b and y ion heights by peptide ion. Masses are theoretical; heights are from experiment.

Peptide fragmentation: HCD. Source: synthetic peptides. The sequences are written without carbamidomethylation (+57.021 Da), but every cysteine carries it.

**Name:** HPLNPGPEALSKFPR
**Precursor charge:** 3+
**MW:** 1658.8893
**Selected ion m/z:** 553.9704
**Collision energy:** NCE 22
- 761.922=100 "y14++"
- 713.396=78 "y13++"
- 235.119=55 "b2+"
- 599.833=55 "y11++"
- 634.367=32 "y5+"
- 656.854=28 "y12++"
- 409.748=22 "y7++"
- 457.230=20 "b9++"
- 616.320=16 "b6+"
- 419.240=16 "y3+"
- 462.246=15 "b4+"
- 522.795=14 "y9++"
- 421.711=12 "b8++"
- 747.451=10 "y6+"
- 842.416=9 "b8+"
- 913.453=9 "b9+"
- 374.229=8 "y6++"
- 317.687=8 "y5++"
- 547.335=7 "y4+"
- 557.288=6 "b11++"
- 818.488=6 "y7+"
- 513.772=5 "b10++"
- 272.172=5 "y2+"
- 1044.584=4 "y9+"
- 348.203=4 "b3+"
- 175.119=4 "y1+"
- 1113.569=3 "b11+"
- 1198.658=3 "y11+"
- 308.664=3 "b6++"
- 694.870=2 "b13++"
- 357.190=2 "b7++"
- 274.171=2 "y4++"

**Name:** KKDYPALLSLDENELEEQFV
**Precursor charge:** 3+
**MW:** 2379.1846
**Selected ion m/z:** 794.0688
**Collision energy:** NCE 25
- 1058.526=100 "b18++"
- 265.155=42 "y2+"
- 929.975=30 "b16++"
- 1132.060=26 "b19++"
- 994.497=25 "b17++"
- 865.454=19 "b15++"
- 118.086=18 "y1+"
- 465.276=12 "b8++"
- 808.912=11 "b14++"
- 408.734=6 "b7++"
- 816.461=5 "b7+"
- 508.792=4 "b9++"
- 129.102=3 "b2++"
- 744.391=3 "b13++"
- 929.545=3 "b8+"
- 687.369=3 "b12++"
- 622.848=3 "b11++"
- 393.213=3 "y3+"
- 565.334=2 "b10++"
- 535.287=2 "b4+"
- 703.377=2 "b6+"
- 1016.578=1 "b9+"
- 522.256=1 "y4+"
- 352.192=1 "b6++"
- 372.224=1 "b3+"

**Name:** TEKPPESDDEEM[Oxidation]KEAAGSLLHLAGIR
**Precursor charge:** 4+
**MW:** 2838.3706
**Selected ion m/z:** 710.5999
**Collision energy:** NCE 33
- 827.736=100 "y23+++"
- 529.346=50 "y5+"
- 666.405=43 "y6+"
- 333.706=39 "y6++"
- 795.385=33 "y22+++"
- 416.262=32 "y4+"
- 175.119=27 "y1+"
- 779.489=24 "y7+"
- 231.098=22 "b2+"
- 1036.626=20 "y10+"
- 1192.574=13 "y22++"
- 718.423=13 "y14++"
- 456.245=12 "b4+"
- 359.193=12 "b3+"
- 654.375=11 "y13++"
- 589.854=11 "y12++"
- 1107.663=10 "y11+"
- 345.224=10 "y3+"
- 1178.700=9 "y12+"
- 1307.743=8 "y13+"
- 554.335=7 "y11++"
- 892.573=7 "y8+"
- 528.296=6 "y15+++"
- 390.248=6 "y7++"
- 682.341=5 "b6+"
- 614.324=5 "y17+++"
- 518.817=5 "y10++"
- 288.203=4 "y2+"
- 571.310=3 "y16+++"

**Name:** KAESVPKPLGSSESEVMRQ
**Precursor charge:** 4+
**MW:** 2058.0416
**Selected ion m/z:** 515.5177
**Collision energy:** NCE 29
- 515.282=100 "b5+"
- 147.076=22 "y1+"
- 533.286=13 "y4+"
- 434.218=13 "y3+"
- 699.367=9 "b14++"
- 509.595=9 "b15+++"
- 655.851=5 "b13++"
- 662.329=5 "y5+"
- 749.361=5 "y6+"
- 638.331=4 "b18+++"
- 303.178=3 "y2+"
- 763.888=3 "b15++"
- 591.330=3 "b12++"
- 644.323=3 "y18+++"
- 267.147=1 "y4++"
- 200.139=1 "b2+"
- 416.214=1 "b4+"
- 375.184=1 "y6++"
- 547.814=1 "b11++"
- 329.182=1 "b3+"
- 258.145=1 "b5++"

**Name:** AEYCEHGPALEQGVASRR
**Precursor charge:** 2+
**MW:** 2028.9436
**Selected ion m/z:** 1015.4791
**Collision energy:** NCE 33
- 689.371=100 "y13++"
- 175.119=96 "y1+"
- 915.439=88 "y16++"
- 847.304=47 "b7+"
- 790.282=40 "b6+"
- 773.438=31 "y7+"
- 1257.521=27 "b11+"
- 1240.676=23 "y12+"
- 1183.654=21 "y11+"
- 620.841=20 "y12++"
- 1855.839=18 "b17+"
- 902.480=17 "y8+"
- 1128.478=14 "b10+"
- 928.423=13 "b17++"

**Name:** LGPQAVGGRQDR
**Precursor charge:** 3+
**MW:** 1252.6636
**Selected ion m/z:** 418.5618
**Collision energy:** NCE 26
- 570.797=100 "y11++"
- 542.286=58 "y10++"
- 429.731=30 "y8++"
- 493.760=26 "y9++"
- 171.113=9 "b2+"
- 574.306=8 "y4+"
- 175.119=8 "y1+"
- 394.212=7 "y7++"
- 344.678=4 "y6++"

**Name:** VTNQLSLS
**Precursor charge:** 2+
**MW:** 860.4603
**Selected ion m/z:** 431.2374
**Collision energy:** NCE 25
- 201.123=100 "b2+"
- 106.050=64 "y1+"
- 443.225=40 "b4+"
- 643.341=36 "b6+"
- 219.134=32 "y2+"